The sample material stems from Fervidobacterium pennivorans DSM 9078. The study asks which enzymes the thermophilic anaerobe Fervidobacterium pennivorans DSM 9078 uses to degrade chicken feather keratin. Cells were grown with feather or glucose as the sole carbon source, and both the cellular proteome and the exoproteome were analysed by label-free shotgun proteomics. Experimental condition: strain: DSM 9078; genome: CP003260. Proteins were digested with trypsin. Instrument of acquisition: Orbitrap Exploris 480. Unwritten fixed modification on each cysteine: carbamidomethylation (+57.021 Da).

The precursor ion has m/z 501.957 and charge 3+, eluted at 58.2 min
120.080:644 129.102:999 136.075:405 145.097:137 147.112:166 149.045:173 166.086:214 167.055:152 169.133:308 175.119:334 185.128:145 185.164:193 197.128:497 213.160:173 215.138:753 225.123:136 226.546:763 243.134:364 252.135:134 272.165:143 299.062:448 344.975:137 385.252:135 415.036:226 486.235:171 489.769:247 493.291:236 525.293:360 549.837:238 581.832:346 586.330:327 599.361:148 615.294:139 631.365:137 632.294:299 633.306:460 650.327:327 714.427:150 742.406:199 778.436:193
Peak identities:
y1 +R 175.119
y5 650.327
y8++ +SLK 489.769
y9++ +A 525.293
y10++ +L 581.832
y11++ +V 631.365
b2 +EL 243.134
y5-CH4SO 586.330
y5-NH3 633.306
y6-CH4SO 714.427
y9-CH4SO++ 493.291
y10-CH4SO++ 549.837
b2-H2O 225.123
a2 215.138
Candidate: ELVLASLKQTVM(ox)R
Chance of being right: 99%
Modified residues: oxidation on M12
Calculated monoisotopic mass: 1502.8490 Da
Backbone bonds with an ion: 6 of 12
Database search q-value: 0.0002
Protein: Anti-sigma factor antagonist (Ferpe_1887, H9UEJ3)
Protein positions: 77-89
Taxon: Fervidobacterium pennivorans